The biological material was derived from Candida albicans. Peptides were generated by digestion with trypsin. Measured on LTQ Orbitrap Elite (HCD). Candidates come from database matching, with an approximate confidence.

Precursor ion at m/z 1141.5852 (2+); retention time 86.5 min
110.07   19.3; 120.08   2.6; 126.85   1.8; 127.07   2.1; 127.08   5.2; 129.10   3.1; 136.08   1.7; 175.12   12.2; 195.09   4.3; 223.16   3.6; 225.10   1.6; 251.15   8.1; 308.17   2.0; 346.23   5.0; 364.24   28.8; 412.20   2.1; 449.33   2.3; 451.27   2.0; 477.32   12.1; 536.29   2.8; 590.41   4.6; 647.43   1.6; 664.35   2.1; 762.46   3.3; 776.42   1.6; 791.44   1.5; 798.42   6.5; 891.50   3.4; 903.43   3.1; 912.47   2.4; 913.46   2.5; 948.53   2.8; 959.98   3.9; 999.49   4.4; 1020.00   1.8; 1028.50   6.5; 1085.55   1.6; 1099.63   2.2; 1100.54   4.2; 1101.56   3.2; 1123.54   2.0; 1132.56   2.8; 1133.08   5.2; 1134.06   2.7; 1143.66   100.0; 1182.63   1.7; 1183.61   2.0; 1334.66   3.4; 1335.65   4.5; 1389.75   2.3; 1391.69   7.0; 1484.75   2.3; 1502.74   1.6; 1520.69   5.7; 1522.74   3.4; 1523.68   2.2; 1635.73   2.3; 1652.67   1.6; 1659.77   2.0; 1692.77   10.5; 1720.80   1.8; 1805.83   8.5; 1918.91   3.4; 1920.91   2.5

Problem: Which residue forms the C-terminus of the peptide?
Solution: Arginine, R.

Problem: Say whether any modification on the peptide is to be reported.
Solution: Modifications to report: none.

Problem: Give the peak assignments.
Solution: 110.07 (imm. H), 136.08 (imm. Y), 175.12 (y1), 223.16 (int LH-CO), 251.15 (int LH), 346.23 (b3-H2O), 364.24 (b3), 449.33 (a4), 451.27 (y3), 477.32 (b4), 590.41 (b5), 647.43 (b6), 762.46 (b7), 798.42 (y6), 891.50 (b8), 903.43 (y16++), 912.47 (y7), 948.53 (b9), 959.98 (y17++), 999.49 (y8), 1020.00 (y18-NH3++), 1028.50 (y18++), 1100.54 (y9), 1132.56 (precursor-H2O++), 1133.08 (precursor-NH3++), 1182.63 (b11), 1334.66 (y11), 1391.69 (y12), 1484.75 (b14), 1635.73 (y14), 1692.77 (y15), 1805.83 (y16), 1918.91 (y17)

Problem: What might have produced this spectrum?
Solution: ILHLLGDEGPHTSNPSYYIR (0.99)

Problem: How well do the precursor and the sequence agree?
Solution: Compared with the calculated m/z (1141.5818), the error amounts to +2.9 ppm.

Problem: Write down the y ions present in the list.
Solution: y1, y3, y6, y7, y8, y9, y11, y12, y14, y15, y16, y17 and y18.

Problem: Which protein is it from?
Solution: Coatomer subunit gamma (SEC21, A0A1D8PDE3), residues 490 to 509.

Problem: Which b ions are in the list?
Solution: b3, b4, b5, b6, b7, b8, b9, b11 and b14.